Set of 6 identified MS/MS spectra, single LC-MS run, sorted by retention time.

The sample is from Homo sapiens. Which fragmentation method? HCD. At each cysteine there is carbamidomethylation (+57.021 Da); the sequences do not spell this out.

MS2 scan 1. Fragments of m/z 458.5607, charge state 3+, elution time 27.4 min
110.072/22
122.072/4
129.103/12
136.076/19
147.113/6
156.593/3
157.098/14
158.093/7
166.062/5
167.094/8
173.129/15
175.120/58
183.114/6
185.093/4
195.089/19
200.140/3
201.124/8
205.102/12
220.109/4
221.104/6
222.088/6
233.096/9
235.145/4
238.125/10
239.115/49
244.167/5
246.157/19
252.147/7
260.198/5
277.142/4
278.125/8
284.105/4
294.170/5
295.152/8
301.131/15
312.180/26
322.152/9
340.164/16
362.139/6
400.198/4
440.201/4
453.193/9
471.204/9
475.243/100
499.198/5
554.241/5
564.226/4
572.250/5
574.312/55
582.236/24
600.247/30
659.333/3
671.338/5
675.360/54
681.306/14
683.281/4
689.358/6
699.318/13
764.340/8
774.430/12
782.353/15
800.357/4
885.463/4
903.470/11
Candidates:
  THTMEVTVYHR - 99%
Fragment assignments: 110.072: immonium H | 136.076: immonium Y | 156.593: y2^2 | 158.093: y1-NH3 | 173.129: VT-CO internal | 175.120: y1 | 183.114: VT-H2O internal | 201.124: VT internal | 205.102: TM-CO internal | 221.104: b2-H2O | 233.096: TM internal | 238.125: y3^2 | 239.115: b2 | 294.170: y2-H2O | 295.152: y2-NH3 | 301.131: YH internal | 312.180: y2 | 322.152: b3-H2O | 340.164: b3 | 362.139: TME internal | 400.198: VYH internal | 453.193: b4-H2O | 471.204: b4 | 475.243: y3 | 499.198: HTME internal | 572.250: a5 | 574.312: y4 | 582.236: b5-H2O | 600.247: b5 | 675.360: y5 | 681.306: b6-H2O | 699.318: b6 | 774.430: y6 | 782.353: b7-H2O | 800.357: b7 | 885.463: y7-H2O | 903.470: y7

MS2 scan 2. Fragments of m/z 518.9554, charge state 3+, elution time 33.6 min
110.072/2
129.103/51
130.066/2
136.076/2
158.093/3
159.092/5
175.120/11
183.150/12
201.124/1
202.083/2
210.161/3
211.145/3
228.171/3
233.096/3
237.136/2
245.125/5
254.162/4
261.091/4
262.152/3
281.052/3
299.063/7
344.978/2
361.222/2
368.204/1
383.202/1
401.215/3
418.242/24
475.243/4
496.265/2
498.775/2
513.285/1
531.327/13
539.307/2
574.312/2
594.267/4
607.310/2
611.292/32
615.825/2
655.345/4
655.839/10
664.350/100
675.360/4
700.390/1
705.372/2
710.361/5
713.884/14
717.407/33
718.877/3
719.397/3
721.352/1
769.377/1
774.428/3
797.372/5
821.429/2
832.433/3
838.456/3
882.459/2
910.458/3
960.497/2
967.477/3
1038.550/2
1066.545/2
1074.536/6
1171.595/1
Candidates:
  KVPRNQDWLGVSR - 99%
Fragment assignments: 158.093: y1-NH3 | 159.092: immonium W | 175.120: y1 | 210.161: b2-H2O | 211.145: b2-NH3 | 228.171: b2 | 245.125: y2-NH3 | 254.162: PR internal | 262.152: y2 | 361.222: y3 | 368.204: PRN internal | 401.215: y4-NH3 | 418.242: y4 | 496.265: PRNQ internal | 513.285: prec-NH3^3 | 531.327: y5 | 607.310: y10-NH3^2 | 611.292: PRNQD internal | 615.825: y10^2 | 655.345: y11-H2O^2 | 655.839: y11-NH3^2 | 664.350: y11^2 | 705.372: y12-NH3^2 | 713.884: y12^2 | 717.407: y6 | 797.372: PRNQDW internal | 821.429: b7-NH3 | 832.433: y7 | 838.456: b7 | 960.497: y8 | 1074.536: y9

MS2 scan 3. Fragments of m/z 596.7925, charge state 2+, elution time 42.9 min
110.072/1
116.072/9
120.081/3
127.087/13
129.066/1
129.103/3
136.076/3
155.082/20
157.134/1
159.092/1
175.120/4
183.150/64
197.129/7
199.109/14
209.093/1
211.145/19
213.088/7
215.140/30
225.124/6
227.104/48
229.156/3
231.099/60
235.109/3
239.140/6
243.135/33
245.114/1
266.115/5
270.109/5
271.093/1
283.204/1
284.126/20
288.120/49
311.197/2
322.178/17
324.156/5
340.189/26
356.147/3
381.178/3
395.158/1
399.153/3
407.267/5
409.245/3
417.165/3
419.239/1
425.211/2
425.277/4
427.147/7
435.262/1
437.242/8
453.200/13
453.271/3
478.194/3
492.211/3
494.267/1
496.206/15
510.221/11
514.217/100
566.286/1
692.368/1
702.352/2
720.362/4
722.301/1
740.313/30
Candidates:
  ELPIPEPEGPD - 99%
Fragment assignments: 127.087: GP-CO internal | 155.082: GP internal | 183.150: LP-CO internal | 199.109: PE-CO internal | 209.093: PE-H2O internal | 211.145: LP internal | 213.088: y2-H2O | 215.140: a2 | 225.124: b2-H2O | 227.104: PE internal | 231.099: y2 | 243.135: b2 | 266.115: PEG-H2O internal | 270.109: y3-H2O | 284.126: PEG internal | 288.120: y3 | 322.178: b3-H2O | 324.156: PEP internal | 340.189: b3 | 356.147: EPE internal | 381.178: PEGP internal | 399.153: y4-H2O | 417.165: y4 | 425.277: a4 | 435.262: b4-H2O | 437.242: PIPE internal | 453.200: PEPE internal | 453.271: b4 | 496.206: y5-H2O | 510.221: PEPEG internal | 514.217: y5 | 722.301: y7-H2O | 740.313: y7

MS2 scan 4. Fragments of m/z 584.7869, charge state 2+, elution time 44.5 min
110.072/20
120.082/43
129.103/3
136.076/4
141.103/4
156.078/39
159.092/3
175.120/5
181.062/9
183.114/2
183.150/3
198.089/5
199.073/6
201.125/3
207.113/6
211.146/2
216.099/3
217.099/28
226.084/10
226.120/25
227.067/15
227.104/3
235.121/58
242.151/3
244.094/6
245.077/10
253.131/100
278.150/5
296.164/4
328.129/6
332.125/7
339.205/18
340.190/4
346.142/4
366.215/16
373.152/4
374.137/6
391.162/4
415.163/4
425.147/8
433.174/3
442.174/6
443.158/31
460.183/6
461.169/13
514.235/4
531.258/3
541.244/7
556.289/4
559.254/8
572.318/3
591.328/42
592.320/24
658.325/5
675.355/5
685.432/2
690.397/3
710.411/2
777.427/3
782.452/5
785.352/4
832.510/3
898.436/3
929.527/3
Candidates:
  QDFSVPQLPH via the M+1 peak - 85%
  anything else - 15%
Fragment assignments: 110.072: immonium H | 120.082: immonium F | 156.078: y1 | 183.150: LP-CO internal | 211.146: LP internal | 216.099: a2 | 226.084: b2-H2O | 226.120: PQ internal | 227.067: b2-NH3 | 235.121: y2-H2O | 242.151: QL internal | 244.094: b2 | 253.131: y2 | 296.164: y5^2 | 339.205: PQL internal | 366.215: y3 | 373.152: b3-H2O | 374.137: b3-NH3 | 391.162: b3 | 460.183: b4-H2O | 461.169: b4-NH3 | 559.254: b5-H2O | 591.328: y5 | 690.397: y6 | 777.427: y7 | 785.352: b7-NH3 | 898.436: b8-NH3

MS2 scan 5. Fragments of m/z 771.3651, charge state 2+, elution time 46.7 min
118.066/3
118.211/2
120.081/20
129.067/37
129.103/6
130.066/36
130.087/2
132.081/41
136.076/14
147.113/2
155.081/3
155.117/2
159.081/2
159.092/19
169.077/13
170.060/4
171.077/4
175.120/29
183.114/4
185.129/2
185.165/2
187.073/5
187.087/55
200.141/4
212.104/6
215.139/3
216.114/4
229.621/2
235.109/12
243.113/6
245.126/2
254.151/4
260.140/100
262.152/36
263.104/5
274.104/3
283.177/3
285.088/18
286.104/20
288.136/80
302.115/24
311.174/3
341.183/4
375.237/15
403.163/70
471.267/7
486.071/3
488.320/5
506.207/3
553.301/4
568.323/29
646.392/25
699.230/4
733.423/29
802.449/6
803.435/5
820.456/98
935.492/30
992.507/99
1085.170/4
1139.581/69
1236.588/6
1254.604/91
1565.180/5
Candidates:
  TWDFGDSSGTLISR - 99%
Fragment assignments: 120.081: immonium F | 159.092: immonium W | 175.120: y1 | 215.139: TL internal | 235.109: DF-CO internal | 245.126: y2-NH3 | 260.140: a2 | 262.152: y2 | 263.104: DF internal | 288.136: b2 | 302.115: WD internal | 375.237: y3 | 403.163: b3 | 488.320: y4 | 506.207: WDFG internal | 646.392: y6 | 733.423: y7 | 802.449: y8-H2O | 803.435: y8-NH3 | 820.456: y8 | 935.492: y9 | 992.507: y10 | 1139.581: y11 | 1236.588: y12-H2O | 1254.604: y12

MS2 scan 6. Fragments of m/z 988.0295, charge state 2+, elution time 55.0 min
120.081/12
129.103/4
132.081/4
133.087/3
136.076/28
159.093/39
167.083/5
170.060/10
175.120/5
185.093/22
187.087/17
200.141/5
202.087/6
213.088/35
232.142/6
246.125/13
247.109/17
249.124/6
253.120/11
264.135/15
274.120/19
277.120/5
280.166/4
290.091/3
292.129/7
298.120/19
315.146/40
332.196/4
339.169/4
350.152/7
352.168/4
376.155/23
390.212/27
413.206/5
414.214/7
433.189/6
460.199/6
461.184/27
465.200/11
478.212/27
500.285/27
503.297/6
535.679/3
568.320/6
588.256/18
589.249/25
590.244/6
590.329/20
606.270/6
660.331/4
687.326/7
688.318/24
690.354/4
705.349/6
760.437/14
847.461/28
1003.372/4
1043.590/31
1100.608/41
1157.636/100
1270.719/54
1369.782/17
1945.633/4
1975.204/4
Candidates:
  QYWQVLGGPVSGLSIGTGR - 99%
Fragment assignments: 136.076: immonium Y | 159.093: immonium W | 175.120: y1 | 232.142: y2 | 264.135: a2 | 274.120: b2-H2O | 292.129: b2 | 315.146: WQ internal | 350.152: YW internal | 390.212: y4 | 414.214: WQV internal | 460.199: b3-H2O | 461.184: b3-NH3 | 478.212: b3 | 503.297: y5 | 588.256: b4-H2O | 589.249: b4-NH3 | 590.329: y6 | 606.270: b4 | 687.326: b5-H2O | 688.318: b5-NH3 | 760.437: y8 | 847.461: y9 | 1043.590: y11 | 1100.608: y12 | 1157.636: y13 | 1270.719: y14 | 1369.782: y15